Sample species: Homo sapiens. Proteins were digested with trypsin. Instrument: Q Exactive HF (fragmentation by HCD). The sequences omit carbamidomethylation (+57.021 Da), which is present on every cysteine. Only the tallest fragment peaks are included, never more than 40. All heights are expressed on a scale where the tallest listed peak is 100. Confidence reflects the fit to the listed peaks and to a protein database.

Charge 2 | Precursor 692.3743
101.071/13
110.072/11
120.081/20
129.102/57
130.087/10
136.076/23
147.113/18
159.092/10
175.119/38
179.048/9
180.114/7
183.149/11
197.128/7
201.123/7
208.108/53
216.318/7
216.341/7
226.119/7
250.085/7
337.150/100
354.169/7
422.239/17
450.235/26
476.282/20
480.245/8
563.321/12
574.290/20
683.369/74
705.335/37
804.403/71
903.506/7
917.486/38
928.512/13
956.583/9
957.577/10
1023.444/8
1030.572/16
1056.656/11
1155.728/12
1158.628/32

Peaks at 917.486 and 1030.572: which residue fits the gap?
Peak-to-peak difference 113.086; matches leucine or isoleucine (L/I), residue mass 113.084.

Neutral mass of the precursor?
The neutral mass is 1382.734 Da, from (m/z − 1.00728) × 2.

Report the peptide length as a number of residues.
It contains 12 residues.

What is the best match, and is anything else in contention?
QPQLIVMGNLDR
Estimated probability: 0.99

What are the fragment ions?
101.071 → a1
175.119 → y1
208.108 → b2-H2O
226.119 → b2
337.150 → b3-NH3
450.235 → b4-NH3
563.321 → b5-NH3
574.290 → y5
683.369 → p-H2O²⁺
705.335 → y6
804.403 → y7
917.486 → y8
1030.572 → y9
1158.628 → y10